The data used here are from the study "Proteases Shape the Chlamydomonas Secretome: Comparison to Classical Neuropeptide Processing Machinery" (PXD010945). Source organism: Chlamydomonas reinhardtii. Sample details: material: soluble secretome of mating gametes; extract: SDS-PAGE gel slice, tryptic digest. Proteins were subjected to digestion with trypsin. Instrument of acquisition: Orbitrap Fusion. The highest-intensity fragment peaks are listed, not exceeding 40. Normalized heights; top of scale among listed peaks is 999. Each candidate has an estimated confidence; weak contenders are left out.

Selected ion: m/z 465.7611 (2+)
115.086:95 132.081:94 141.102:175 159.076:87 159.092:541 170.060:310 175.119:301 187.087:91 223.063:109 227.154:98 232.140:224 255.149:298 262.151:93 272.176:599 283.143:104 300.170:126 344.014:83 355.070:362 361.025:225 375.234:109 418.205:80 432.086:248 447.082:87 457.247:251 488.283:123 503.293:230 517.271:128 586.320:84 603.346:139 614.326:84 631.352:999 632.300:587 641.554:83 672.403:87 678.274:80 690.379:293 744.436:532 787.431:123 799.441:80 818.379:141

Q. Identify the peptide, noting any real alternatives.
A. WLQQLSR
Probability correct: 99%
Lower-ranked matches: none close

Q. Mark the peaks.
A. imm(W) at 159.092, y1 at 175.119, y2 at 262.151, a2 at 272.176, b2 at 300.170, y3 at 375.234, precursor-NH3²⁺ at 457.247, y4 at 503.293, y5-NH3 at 614.326, y5 at 631.352, y6 at 744.436
Looks chimeric with: LWDVADGR [z=2] - y2 at 232.140, y4 at 418.205, y5 at 517.271, y6 at 632.300, y7 at 818.379